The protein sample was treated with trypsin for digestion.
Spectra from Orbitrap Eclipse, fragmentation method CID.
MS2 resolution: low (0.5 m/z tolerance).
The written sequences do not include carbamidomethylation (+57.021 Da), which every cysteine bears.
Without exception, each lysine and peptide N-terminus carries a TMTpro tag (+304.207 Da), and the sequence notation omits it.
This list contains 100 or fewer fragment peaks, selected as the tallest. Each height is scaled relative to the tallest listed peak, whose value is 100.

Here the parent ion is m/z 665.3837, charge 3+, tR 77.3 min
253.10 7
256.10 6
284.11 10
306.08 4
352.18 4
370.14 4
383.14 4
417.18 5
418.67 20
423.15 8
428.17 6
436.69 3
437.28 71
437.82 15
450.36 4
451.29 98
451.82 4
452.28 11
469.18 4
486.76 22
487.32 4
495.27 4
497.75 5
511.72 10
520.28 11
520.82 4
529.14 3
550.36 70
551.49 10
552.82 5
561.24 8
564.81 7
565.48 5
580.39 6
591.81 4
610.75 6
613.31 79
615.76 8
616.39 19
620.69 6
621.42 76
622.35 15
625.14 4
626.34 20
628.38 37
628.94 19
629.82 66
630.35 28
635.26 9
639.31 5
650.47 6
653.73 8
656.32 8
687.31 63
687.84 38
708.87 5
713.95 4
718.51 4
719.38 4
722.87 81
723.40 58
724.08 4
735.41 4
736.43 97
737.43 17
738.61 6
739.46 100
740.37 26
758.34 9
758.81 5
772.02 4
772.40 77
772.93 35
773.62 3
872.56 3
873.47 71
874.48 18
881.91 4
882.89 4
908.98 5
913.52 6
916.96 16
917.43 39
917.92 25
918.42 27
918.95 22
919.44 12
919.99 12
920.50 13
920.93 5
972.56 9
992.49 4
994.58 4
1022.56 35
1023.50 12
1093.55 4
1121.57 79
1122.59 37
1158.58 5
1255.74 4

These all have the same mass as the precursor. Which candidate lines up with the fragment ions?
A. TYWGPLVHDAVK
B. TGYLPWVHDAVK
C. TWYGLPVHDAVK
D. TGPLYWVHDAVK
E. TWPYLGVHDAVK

Candidate B. b and y ions with a match: 17 for A, 19 for B, 16 for C, 15 for D and 15 for E.

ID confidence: high
Interpreted peaks: 451.29: y1; 550.36: y2; 621.42: y3; 736.43: y4; 873.47: y5; 437.28: y5²⁺; 972.56: y6; 486.76: y6²⁺; 1158.58: y7; 1255.74: y8; 628.38: y8²⁺; 626.34: b3; 739.46: b4; 1022.56: b6; 511.72: b6²⁺; 1121.57: b7; 629.82: b8²⁺; 687.31: b9²⁺; 722.87: b10²⁺; 772.40: b11²⁺; 718.51: y4-H2O; 551.49: y2 13C; 622.35: y3 13C; 737.43: y4 13C; 740.37: b4 13C; 874.48: y5 13C; 1023.50: b6 13C; 1122.59: b7 13C